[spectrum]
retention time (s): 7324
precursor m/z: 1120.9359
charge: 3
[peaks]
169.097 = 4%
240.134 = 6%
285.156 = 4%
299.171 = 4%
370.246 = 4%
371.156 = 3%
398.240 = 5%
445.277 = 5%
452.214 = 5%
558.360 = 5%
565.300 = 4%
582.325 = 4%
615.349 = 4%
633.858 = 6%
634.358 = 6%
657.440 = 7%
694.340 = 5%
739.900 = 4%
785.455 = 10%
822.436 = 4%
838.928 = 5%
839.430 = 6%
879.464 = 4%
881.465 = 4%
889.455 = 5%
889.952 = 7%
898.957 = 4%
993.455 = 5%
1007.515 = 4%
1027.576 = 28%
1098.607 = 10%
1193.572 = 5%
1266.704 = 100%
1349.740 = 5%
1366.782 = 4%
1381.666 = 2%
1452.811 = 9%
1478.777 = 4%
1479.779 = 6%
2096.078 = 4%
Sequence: AVGGLTTGKPPEQIESETLSVPAAPSADVLGQLK
Reliability: 90%
Modifications: none
Chemical formula: C147H246N38O51
Monoisotopic mass: 3359.7824 Da
Precursor error: +1.0 ppm
Matched intensity: 86%
Bonds covered: 12 of 33
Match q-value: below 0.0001
Taxon: Bdellovibrio bacteriovorus
Measured neutral mass: 3359.786 Da
Residues whose order the peaks leave open: A1-G4, T6-K9, P10-I14, S16-L19, S20-V21, P22-A23, P25-D28, G31-K34
Fragment assignments:
internal-PA 169.10
internal-PAA 240.13
b4 285.16
internal-LGQ 299.17
y3-H2O 370.25
internal-PSAD 371.16
b5 398.24
y4 445.28
internal-PPEQ 452.21
y5 558.36
internal-PPEQI 565.30
b7-H2O 582.33
y13++ 633.86
y13++ M+1 634.36
y6 657.44
internal-PPEQIE 694.34
b15++ 739.90
b9 785.46
b17-H2O++ 838.93
b17-NH3++ 839.43
b18-H2O++ 889.46
b18-NH3++ 889.95
y10 1027.58
y11 1098.61
y13 1266.70
b14 1349.74
y15 1452.81
b15 1478.78
b15 M+1 1479.78

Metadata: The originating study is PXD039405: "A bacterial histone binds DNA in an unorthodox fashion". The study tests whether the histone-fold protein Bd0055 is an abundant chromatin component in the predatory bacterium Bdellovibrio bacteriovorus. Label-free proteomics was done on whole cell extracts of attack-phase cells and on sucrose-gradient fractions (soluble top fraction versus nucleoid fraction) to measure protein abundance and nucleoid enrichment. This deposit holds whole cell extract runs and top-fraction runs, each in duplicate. Experimental condition: organism: Bdellovibrio bacteriovorus; material: cells; extract: whole cell extract; method: Q Exactive, HCD, 120 min gradient. Digest: trypsin. Which fragmentation method? HCD.